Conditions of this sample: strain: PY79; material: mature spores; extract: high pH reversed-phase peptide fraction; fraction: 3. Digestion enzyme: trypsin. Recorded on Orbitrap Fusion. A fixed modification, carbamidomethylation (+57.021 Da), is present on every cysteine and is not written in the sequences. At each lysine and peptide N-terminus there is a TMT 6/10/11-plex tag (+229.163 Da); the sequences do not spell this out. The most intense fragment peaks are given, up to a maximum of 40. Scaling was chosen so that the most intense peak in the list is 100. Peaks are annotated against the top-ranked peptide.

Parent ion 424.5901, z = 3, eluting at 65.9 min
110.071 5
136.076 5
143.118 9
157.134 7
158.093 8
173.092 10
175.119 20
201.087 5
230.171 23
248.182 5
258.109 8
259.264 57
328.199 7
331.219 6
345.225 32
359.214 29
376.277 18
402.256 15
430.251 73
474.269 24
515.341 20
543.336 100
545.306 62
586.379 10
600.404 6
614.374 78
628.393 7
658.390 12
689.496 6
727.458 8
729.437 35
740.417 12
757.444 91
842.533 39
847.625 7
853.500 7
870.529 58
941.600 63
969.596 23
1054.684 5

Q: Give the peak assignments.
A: 175.119 is y1 +R, 345.225 is y3 +GI, 474.269 is y4 +E, 545.306 is y5 +A, 658.390 is y6 +I, 359.214 is b1 +E, 430.251 is b2 +A, 543.336 is b3 +L, 614.374 is b4 +A, 727.458 is b5 +I, 158.093 is y1-NH3, 328.199 is y3-NH3, 331.219 is a1, 402.256 is a2, 515.341 is a3, 586.379 is a4, 173.092 is int AE-CO, 201.087 is int AE, 258.109 is int AEG, 230.171 is cleaved tag

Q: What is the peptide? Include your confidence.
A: EALAIAEGIR
How sure: 0.99
Not ruled out: none

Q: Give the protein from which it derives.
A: Aspartate--tRNA(Asp/Asn) ligase (aspS, O32038), residues 58 to 67.

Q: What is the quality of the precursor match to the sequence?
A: We calculate m/z 424.5889, so the error is +2.9 ppm.

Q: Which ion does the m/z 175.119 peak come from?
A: m/z 175.119 corresponds to y1, i.e. the last residue (R), charge 1+.

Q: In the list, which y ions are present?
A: y1, y3, y4, y5 and y6.